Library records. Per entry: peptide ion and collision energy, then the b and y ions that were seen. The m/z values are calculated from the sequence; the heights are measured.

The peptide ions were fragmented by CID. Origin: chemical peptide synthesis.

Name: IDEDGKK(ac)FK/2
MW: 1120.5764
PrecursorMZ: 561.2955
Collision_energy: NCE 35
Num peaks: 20
229.118 17 b2
294.181 7 y2
325.205 8 y5^2
329.656 1 b6^2
358.161 5 b3
382.719 8 y6^2
447.240 96 y7^2
464.287 20 y3
473.188 12 b4
488.243 1 b8^2
504.753 100 y8^2
530.209 9 b5
592.382 5 y4
649.403 45 y5
658.304 4 b6
764.430 36 y6
828.410 10 b7
893.473 32 y7
975.478 16 b8
1008.500 15 y8

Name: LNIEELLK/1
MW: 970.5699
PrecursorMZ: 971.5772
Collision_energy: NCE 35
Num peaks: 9
341.218 27 b3
373.281 13 y3
470.261 30 b4
502.324 29 y4
599.304 67 b5
631.366 45 y5
712.388 100 b6
744.450 18 y6
825.472 42 b7

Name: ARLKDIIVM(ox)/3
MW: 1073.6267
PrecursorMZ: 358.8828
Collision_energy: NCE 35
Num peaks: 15
166.053 30 y1
171.118 2 b3^2
228.146 19 b2
265.122 15 y2
292.679 3 b5^2
341.230 35 b3
349.221 31 b6^2
367.709 1 y6^2
378.206 2 y3
405.763 35 b7^2
455.298 100 b8^2
469.325 2 b4
502.302 4 y8^2
584.352 7 b5
606.317 4 y5

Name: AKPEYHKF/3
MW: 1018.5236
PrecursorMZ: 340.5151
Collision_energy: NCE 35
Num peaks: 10
166.086 1 y1
200.139 6 b2
294.181 2 y2
297.655 17 y4^2
410.703 100 y6^2
426.235 3 b4
427.730 3 b7^2
431.240 2 y3
474.751 3 y7^2
594.303 2 y4

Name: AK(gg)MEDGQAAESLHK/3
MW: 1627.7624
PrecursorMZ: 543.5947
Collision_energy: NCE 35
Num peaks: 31
242.648 4 y4^2
284.172 2 y2
314.182 13 b2
342.687 9 y6^2
345.150 2 b5^2
373.661 8 b6^2
378.206 18 y7^2
397.256 3 y3
437.690 11 b7^2
445.223 9 b3
470.746 14 y9^2
473.208 7 b8^2
484.288 14 y4
508.727 9 b9^2
528.259 16 y10^2
573.248 2 b10^2
574.265 6 b4
592.781 14 y11^2
613.330 20 y5
616.764 2 b11^2
658.301 100 y12^2
673.306 4 b12^2
684.367 36 y6
689.292 9 b5
741.836 11 b13^2
746.314 4 b6
755.405 28 y7
779.370 4 y13^2
874.372 9 b7
945.409 5 b8
1016.447 1 b9

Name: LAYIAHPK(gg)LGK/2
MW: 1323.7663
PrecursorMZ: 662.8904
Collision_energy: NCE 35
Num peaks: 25
204.134 4 y2
317.218 6 y3
328.708 1 y5^2
348.192 40 b3
397.238 6 y6^2
432.756 25 y7^2
461.276 10 b4
489.298 18 y8^2
504.785 9 b8^2
532.313 16 b5
559.356 15 y4
561.327 6 b9^2
570.830 100 y9^2
589.838 3 b10^2
606.348 41 y10^2
656.409 83 y5
669.372 18 b6
766.425 3 b7
793.468 66 y6
864.505 89 y7
977.589 19 y8
1008.562 13 b8
1121.647 18 b9
1140.652 8 y9
1178.668 9 b10